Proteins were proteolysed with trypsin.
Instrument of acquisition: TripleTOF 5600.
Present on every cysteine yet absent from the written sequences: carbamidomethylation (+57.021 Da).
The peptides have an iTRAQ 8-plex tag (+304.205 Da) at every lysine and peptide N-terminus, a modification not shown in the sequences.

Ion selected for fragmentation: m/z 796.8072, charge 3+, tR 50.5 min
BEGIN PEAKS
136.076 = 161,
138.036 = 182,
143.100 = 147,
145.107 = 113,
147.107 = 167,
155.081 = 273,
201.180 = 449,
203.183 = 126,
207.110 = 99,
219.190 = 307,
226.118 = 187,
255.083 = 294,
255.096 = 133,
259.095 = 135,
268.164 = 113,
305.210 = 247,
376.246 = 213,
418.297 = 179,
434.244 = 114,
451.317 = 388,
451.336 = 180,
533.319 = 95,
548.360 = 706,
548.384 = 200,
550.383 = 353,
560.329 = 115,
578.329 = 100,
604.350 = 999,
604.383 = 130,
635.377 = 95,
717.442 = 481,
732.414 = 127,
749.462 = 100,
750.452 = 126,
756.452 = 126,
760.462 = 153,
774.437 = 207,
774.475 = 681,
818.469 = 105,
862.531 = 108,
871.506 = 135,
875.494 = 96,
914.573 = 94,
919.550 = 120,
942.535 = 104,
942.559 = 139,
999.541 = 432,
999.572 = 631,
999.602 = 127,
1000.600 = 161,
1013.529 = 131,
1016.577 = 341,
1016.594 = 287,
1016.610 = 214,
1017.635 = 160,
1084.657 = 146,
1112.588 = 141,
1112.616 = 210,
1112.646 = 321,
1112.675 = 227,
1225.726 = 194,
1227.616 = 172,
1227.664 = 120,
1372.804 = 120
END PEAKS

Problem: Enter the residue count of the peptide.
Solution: 18 residues long.

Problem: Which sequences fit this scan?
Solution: ALDIGPAGLIFPGINSPK (0.99)

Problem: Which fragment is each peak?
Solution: 155.081 is int GP; 226.118 is int GPA; 268.164 is int IGP; 305.210 is intact tag; 376.246 is b1; 451.317 is y1; 548.360 is y2; 604.350 is b3; 717.442 is b4; 732.414 is y4-NH3; 750.452 is y12-H2O 2+; 756.452 is b5-H2O; 774.475 is b5; 862.531 is y5; 871.506 is b6; 919.550 is y6; 942.559 is b7; 999.572 is b8; 1016.610 is y7; 1084.657 is a9; 1112.675 is b9; 1225.726 is b10; 1372.804 is b11

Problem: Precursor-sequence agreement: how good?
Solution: The m/z should be 796.8085 in theory, so the error is -1.7 ppm.

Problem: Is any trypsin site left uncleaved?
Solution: None were missed.